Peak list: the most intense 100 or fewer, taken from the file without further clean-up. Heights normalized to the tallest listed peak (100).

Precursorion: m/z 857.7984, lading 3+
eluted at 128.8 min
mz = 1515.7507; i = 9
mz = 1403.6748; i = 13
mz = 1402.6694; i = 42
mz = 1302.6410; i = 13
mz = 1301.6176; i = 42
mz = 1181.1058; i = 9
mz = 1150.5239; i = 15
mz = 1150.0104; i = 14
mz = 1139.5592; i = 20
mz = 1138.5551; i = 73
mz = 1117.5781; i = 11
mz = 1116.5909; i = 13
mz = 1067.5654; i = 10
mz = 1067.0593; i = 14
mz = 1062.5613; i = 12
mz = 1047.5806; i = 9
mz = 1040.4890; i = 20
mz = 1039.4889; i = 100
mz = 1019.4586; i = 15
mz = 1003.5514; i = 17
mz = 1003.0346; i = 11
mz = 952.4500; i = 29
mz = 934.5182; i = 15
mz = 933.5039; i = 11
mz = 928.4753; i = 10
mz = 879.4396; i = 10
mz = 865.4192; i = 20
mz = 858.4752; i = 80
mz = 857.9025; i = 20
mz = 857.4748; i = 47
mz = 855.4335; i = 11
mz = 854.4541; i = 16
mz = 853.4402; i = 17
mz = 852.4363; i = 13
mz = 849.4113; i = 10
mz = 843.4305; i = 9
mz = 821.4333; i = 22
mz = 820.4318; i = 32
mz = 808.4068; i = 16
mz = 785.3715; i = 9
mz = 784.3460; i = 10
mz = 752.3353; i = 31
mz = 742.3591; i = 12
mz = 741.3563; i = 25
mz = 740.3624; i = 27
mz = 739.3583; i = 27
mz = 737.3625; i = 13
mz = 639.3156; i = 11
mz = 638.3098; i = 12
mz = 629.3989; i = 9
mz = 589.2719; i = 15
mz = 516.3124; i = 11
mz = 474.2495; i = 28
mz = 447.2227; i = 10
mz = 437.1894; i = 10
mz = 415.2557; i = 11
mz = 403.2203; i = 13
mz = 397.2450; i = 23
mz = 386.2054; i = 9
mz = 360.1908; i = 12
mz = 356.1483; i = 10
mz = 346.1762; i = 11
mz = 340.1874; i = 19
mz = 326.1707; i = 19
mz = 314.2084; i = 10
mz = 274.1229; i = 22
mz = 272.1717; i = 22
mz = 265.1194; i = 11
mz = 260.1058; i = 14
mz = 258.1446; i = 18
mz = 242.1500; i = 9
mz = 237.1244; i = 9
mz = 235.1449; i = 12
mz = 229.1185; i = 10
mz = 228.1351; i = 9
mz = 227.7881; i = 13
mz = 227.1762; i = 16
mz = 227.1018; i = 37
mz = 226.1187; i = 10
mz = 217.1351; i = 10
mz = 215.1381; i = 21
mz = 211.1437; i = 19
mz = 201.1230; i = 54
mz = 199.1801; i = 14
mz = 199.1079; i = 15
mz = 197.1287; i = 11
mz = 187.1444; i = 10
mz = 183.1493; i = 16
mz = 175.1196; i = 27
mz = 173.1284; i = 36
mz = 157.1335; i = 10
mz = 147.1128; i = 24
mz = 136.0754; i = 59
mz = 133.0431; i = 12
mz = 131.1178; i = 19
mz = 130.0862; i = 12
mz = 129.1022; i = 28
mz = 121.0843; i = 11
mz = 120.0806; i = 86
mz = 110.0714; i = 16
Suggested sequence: LPEVQGVFDRDPDTLLFLLQQK (probable)
Theoretical neutral mass: 2570.3744 Da; Intensity explained: 17%; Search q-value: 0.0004; Source protein: Nuclear receptor-binding factor 2 (Nrbf2, Q8VCQ3); Position in protein: 127-148; Organism: Mus musculus; Neutral mass: 2570.373 Da; Order not shown by the fragments: L1-P2, G6-T14, L15-F17, L19-Q21
Peak identities: 120.0806 is immonium F, 121.0843 is immonium F 13C, 129.1022 is y1-H2O, 130.0862 is y1-NH3, 147.1128 is y1, 183.1493 is a2, 211.1437 is b2, 258.1446 is y2-NH3, 340.1874 is b3, 386.2054 is y3-NH3, 516.3124 is y4, 629.3989 is y5, 785.3715 is b14++, 853.4402 is b8-NH3, 1003.0346 is y17++, 1067.0593 is y18++, 1067.5654 is y18++ 13C, 1116.5909 is y19++, 1181.1058 is y20++

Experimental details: This sample is of Mus musculus origin. The enzyme used for digestion was trypsin. Spectra were recorded on Orbitrap Exploris 480 using HCD fragmentation.